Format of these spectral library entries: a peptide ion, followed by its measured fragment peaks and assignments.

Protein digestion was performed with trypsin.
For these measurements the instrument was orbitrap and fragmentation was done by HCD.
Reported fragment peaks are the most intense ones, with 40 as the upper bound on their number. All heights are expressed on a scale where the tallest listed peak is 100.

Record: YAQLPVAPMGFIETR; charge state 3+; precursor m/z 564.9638
101.071 48 immonium Q
120.081 26 immonium F
136.076 52 immonium Y
153.102 23
159.112 52
163.111 15
169.133 20 internal PV-CO
197.128 24 internal PV
201.105 65
276.166 52 y2
310.397 15
363.165 63 b3
476.247 24 b4
518.289 57 y4
665.354 17 y5
722.386 100 y6
853.417 27 y7
950.467 52 y8
Confidence in the match: near certain